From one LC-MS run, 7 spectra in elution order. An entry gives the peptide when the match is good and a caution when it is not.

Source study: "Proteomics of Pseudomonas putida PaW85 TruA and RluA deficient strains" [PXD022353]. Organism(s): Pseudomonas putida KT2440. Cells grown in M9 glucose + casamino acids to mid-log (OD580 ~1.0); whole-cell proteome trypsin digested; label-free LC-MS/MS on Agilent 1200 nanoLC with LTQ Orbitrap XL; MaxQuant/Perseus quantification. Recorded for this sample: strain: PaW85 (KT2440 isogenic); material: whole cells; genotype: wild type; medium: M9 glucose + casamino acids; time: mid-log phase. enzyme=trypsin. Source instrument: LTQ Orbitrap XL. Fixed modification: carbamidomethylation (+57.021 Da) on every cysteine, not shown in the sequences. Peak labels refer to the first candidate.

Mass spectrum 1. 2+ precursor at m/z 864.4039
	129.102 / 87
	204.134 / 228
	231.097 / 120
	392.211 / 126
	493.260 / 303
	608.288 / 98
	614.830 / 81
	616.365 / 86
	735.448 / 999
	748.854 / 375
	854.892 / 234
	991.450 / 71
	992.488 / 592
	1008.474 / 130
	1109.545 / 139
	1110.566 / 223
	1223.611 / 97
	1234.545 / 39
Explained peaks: 748.85 is y15^2+ | 493.26 is y5 | 854.89 is parent-H2O^2+ | 204.13 is y2 | 1008.47 is y10 | 392.21 is y4 | 231.10 is b2 | 608.29 is y6 | 1223.61 is y12 | 129.10 is y1-H2O | 991.45 is y10-NH3 | 1234.55 is b12
Call: TESGESKDATIDTSTGK with an M+1 precursor
Estimated confidence: 0.90

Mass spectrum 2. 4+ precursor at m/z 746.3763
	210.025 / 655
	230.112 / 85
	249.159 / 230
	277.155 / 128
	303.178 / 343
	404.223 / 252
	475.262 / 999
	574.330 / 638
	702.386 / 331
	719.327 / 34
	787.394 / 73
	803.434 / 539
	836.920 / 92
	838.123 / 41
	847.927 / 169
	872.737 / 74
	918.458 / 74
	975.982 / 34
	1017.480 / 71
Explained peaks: 475.26 is y5 | 574.33 is y6 | 803.43 is y8 | 303.18 is y3 | 702.39 is y7 | 404.22 is y4 | 836.92 is b16^2+ | 230.11 is internal TQ | 918.46 is b17^2+ | 787.39 is b15^2+ | 1017.48 is b10
Call: AKVESEGNTTEGEKIVYNTQTQVATAGR with an M+1 precursor
Estimated confidence: 0.90

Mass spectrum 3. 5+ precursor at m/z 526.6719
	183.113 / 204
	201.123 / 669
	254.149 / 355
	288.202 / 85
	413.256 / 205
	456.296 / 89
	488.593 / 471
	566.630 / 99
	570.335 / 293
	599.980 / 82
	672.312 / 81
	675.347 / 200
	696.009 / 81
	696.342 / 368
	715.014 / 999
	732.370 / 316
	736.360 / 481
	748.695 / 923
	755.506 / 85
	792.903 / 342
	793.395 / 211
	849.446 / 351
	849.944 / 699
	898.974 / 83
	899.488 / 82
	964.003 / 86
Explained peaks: 715.01 is y18^3+ | 748.70 is y19^3+ | 849.94 is y14^2+ iso1 | 201.12 is b2 | 736.36 is y12^2+ | 696.34 is y17^3+ iso1 | 254.15 is b3-H2O | 849.45 is y14^2+ | 792.90 is y13^2+ | 183.11 is b2-H2O | 566.63 is y14^3+ | 898.97 is y15^2+ | 899.49 is y8-H2O | 696.01 is y17^3+ | 672.31 is y11^2+
Call: LSALTGCEVLLKCEHLQHTGSFK with an M+1 precursor
Estimated confidence: 0.90

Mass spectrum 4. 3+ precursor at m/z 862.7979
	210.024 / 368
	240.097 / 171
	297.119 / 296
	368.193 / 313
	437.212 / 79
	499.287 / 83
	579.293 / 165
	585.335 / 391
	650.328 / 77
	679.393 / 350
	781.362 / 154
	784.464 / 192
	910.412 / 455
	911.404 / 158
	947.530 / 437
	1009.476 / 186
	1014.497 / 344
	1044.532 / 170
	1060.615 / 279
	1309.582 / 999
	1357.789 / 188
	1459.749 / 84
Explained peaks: 947.53 is y8 | 585.34 is y5 | 679.39 is y12^2+ | 1060.62 is y9 | 784.46 is y7 | 1357.79 is y12 | 499.29 is b5
Call: VGDKVALQGNMDPTVLYAKPEAIR with an M+1 precursor
Estimated confidence: 0.85

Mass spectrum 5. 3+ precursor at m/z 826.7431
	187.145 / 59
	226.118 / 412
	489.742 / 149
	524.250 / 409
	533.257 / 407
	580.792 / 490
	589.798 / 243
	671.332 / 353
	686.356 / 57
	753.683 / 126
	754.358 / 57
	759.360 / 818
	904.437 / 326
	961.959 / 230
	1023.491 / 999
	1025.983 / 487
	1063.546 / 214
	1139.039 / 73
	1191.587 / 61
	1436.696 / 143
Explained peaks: 1023.49 is y9 | 580.79 is b11-H2O^2+ | 524.25 is b10-H2O^2+ | 533.26 is b10^2+ | 671.33 is b12^2+ | 589.80 is b11^2+ | 489.74 is b9^2+
Call: RIAGQDHEASLYLPMEGLASYR with an M+1 precursor
Estimated confidence: 0.60

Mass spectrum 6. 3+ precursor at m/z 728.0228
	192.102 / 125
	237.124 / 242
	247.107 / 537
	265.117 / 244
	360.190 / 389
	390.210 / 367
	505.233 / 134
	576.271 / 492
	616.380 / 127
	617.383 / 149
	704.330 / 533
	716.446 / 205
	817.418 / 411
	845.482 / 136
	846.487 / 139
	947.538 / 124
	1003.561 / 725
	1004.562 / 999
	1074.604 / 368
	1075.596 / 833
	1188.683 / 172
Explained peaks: 704.33 is y7 | 576.27 is y6 | 817.42 is y8 | 390.21 is y4 | 505.23 is y5
Call: LGDITLYVDCDVIQADGGTR with an M+1 precursor
Estimated confidence: 0.90

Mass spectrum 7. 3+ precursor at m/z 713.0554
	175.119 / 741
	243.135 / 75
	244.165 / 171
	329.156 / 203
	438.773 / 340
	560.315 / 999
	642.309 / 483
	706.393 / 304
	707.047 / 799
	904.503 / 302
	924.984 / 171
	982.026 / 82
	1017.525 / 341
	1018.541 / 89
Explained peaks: 560.32 is y9^2+ | 707.05 is parent-NH3^3+ | 175.12 is y1 | 1017.53 is b9 | 438.77 is y7^2+ | 904.50 is y15^2+ | 329.16 is b3 | 924.98 is b16^2+
Call: RGDVLFTIDQDRFTLALR with an M+1 precursor
Estimated confidence: 0.90